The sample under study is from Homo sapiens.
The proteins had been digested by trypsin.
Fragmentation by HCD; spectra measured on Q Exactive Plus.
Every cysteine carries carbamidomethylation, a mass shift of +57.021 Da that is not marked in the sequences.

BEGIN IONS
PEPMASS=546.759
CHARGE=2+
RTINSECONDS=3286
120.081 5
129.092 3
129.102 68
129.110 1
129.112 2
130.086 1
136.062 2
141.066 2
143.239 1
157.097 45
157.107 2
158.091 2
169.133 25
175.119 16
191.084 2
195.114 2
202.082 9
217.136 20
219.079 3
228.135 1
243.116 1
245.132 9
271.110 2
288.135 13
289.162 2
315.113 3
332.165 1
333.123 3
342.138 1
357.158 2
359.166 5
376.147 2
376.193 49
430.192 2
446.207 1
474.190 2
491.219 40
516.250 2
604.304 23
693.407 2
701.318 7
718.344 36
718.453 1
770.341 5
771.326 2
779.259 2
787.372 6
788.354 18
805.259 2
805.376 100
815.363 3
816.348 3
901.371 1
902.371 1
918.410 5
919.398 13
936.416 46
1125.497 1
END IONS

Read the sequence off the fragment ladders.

The precursor's neutral mass is 1091.503 Da, given m/z 546.759 and charge 2+.

y series, read from the C-terminus, starting from water plus a proton (19.018):
y1 175.119: +156.101 = R
y2 289.162: +114.043 = N
y3 376.193: +87.031 = S
y4 491.219: +115.026 = D
y5 604.304: +113.085 = L/I
y6 718.344: +114.040 = N
y7 805.376: +87.032 = S
y8 936.416: +131.040 = M
From the last y ion to the whole peptide (MH+): 156.09 = a mass that would fit R, or G + V

b ions: N-terminus first, starting mass one proton (1.007):
b? 157.097: +156.090 = a mass that would fit R, or G + V
b? 288.135: +131.038 = M

Sequence with mass gaps: (156.090 Da)MSNLDSNR. Each L may be isoleucine.

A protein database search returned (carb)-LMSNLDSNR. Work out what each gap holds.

156.090: (carb)-L, 156.090 by calculation
Its calculated mass is 1091.503 Da, and the precursor gives 1091.503.

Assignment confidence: 0.85
Peak identities: 129.10 [a_1], 129.11 [R immonium], 157.10 [b_1], 157.11 [y_1-18], 158.09 [y_1-17], 175.12 [y_1], 191.08 [internal MS-28], 202.08 [internal SN], 219.08 [internal MS], 228.14 [internal NL], 288.14 [b_2], 289.16 [y_2], 315.11 [internal MSN-18], 333.12 [internal MSN], 357.16 [b_3-18], 359.17 [y_3-17], 376.19 [y_3], 430.19 [internal SNLD], 446.21 [internal MSNL], 474.19 [y_4-17], 491.22 [y_4], 604.30 [y_5], 701.32 [y_6-17], 718.34 [y_6], 787.37 [y_7-18], 788.35 [y_7-17], 805.38 [y_7], 901.37 [b_8-17], 902.37 [b_8-17 isotope], 919.40 [y_8-17], 936.42 [y_8]